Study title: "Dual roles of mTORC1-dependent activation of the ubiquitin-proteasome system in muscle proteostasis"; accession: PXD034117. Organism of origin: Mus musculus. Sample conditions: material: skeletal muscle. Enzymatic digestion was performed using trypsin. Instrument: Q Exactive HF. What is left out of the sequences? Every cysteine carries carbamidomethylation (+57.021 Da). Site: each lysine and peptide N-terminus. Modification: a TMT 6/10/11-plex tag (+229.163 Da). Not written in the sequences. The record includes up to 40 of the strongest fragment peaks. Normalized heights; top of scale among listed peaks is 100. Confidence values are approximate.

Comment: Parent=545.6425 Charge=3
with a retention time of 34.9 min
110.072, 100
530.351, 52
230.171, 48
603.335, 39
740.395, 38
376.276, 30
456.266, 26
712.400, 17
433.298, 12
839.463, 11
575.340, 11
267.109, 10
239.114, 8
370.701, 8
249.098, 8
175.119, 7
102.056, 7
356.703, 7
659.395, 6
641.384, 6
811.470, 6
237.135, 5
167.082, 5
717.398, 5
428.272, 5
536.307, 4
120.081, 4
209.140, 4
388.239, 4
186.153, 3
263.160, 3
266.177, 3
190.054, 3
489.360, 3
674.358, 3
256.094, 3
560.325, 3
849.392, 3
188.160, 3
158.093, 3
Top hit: PEFHVHEPGK (confidence 0.99)
PTMs: only the fixed ones | Molecular formula: C70[13C]8H117N17[15N]2O19 | Theoretical neutral mass: 1633.8982 Da | Precursor mass error: +4.6 ppm | Matched intensity: 87% | Bonds covered: 8 of 9 | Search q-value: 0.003 | Precursor neutral mass: 1633.906 Da | Residues whose order the peaks leave open: P1-E2
Annotation: Imm-E (102.06); Imm-H (110.07); Imm-F (120.08); int(HV-28) (209.14); intact tag (230.17); int(HV) (237.14); int(HE-28) (239.11); int(HE-18) (249.10); int(HE) (267.11); b4(2+) (370.70); y1 (376.28); a2 (428.27); y2 (433.30); b2 (456.27); y3 (530.35); a3 (575.34); b3 (603.34); y4-18 (641.38); y4 (659.40); a4 (712.40); b4 (740.40); a5 (811.47); b5 (839.46)